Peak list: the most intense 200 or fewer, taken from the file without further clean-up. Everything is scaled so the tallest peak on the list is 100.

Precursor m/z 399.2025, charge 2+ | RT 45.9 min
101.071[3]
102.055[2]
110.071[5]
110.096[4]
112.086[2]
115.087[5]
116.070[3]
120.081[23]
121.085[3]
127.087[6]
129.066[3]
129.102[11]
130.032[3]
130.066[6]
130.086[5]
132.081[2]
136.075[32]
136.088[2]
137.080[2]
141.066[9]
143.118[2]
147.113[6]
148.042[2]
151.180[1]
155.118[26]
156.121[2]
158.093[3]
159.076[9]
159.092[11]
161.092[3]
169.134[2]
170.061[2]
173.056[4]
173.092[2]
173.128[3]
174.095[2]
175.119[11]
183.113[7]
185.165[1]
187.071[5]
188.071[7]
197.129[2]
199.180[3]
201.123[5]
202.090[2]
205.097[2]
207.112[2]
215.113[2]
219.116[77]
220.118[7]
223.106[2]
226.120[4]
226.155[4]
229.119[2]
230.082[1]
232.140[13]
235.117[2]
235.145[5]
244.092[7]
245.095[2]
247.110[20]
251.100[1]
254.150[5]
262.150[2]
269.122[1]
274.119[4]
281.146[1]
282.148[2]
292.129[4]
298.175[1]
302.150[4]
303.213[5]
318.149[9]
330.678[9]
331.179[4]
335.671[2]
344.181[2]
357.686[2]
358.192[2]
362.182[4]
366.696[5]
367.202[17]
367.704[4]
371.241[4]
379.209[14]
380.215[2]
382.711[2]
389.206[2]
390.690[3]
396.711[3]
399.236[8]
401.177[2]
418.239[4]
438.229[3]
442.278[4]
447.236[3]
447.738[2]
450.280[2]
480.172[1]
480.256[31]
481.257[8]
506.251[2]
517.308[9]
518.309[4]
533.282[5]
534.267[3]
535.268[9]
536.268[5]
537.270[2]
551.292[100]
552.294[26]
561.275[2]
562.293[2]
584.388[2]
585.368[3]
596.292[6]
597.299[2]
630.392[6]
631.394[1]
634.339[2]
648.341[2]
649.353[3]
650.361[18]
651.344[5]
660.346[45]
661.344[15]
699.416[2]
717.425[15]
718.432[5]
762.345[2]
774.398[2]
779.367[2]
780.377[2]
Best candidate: M[Oxidation]VATFGR
Est. probability: 0.99
Lower-ranked matches: none in contention
PTMs: oxidation on M1 | Calculated mass: 796.3902 Da | Precursor error: +0.4 ppm | Explained intensity: 47% | Bonds covered: 6 of 6 | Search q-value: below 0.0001 | Neutral mass: 796.390 Da | Residues whose order the peaks leave open: none
Interpreted peaks: 175.119 (y1+ +R) | 232.140 (y2+ +G) | 379.209 (y3+ +F) | 480.256 (y4+ +T) | 551.292 (y5+ +A) | 650.361 (y6+ +V) | 247.110 (b2+ +M[Oxidation]V) | 318.149 (b3+ +A) | 158.093 (y1-NH3+) | 215.113 (y2-NH3+) | 362.182 (y3-NH3+) | 533.282 (y5-H2O+) | 534.267 (y5-NH3+) | 183.113 (b2-CH4SO+) | 254.150 (b3-CH4SO+) | 219.116 (a2+) | 367.202 (precursor-CH4SO++) | 390.690 (precursor-NH3++) | 173.092 (internal-AT) | 205.097 (internal-FG) | 112.086 (immonium R-NH3) | 120.081 (immonium F) | 121.085 (immonium F iso1) | 220.118 (a2+ iso1) | 367.704 (precursor-CH4SO++ iso1) | 380.215 (y3+ iso1) | 481.257 (y4+ iso1) | 552.294 (y5+ iso1)
Further peaks fit a co-eluting peptide: ADGAYSIVDRK, 3+, precursor 398.88. Ions: 147.113 (y1+) | 187.071 (b2+) | 244.092 (b3+) | 303.213 (y2+) | 418.239 (y3+) | 517.308 (y4+) | 630.392 (y5+) | 717.425 (y6+)

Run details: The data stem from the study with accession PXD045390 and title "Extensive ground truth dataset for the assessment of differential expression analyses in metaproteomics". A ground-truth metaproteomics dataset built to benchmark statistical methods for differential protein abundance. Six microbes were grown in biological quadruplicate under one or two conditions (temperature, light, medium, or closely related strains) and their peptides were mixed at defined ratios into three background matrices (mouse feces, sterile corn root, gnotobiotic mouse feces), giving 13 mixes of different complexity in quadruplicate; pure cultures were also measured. Digestion enzyme: trypsin. Spectra were recorded on Orbitrap Exploris 480 using HCD fragmentation.